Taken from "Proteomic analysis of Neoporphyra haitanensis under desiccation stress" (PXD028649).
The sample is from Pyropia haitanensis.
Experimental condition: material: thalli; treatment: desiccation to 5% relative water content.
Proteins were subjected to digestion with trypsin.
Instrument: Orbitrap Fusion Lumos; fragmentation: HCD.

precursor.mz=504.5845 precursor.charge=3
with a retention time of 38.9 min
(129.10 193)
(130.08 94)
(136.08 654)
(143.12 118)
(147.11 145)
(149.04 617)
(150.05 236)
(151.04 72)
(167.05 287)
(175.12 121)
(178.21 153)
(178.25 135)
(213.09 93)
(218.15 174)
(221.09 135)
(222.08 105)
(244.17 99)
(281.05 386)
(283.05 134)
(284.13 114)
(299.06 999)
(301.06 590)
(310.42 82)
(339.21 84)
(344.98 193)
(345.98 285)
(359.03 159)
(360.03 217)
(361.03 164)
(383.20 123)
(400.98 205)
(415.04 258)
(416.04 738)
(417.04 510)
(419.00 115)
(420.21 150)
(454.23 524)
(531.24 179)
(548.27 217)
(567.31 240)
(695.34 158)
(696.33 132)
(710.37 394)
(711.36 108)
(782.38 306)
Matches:
1. DPAVAIYSFQSDAK [very high]
PTMs: none
Formula: C68H102N16O23
Monoisotopic mass: 1510.7304 Da
Error: +0.9 ppm
Cleavages seen: 11 of 13
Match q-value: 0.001
Explained peaks:
- y1 +K, 147.11
- y2 +A, 218.15
- y4 +SD, 420.21
- y5 +Q, 548.27
- y6 +F, 695.34
- y7 +S, 782.38
- b2 +DP, 213.09
- b3 +A, 284.13
- b4 +V, 383.20
- b5 +A, 454.23
- b6 +I, 567.31
- y1-H2O, 129.10
- y1-NH3, 130.08
- y5-NH3, 531.24
- imm. Y, 136.08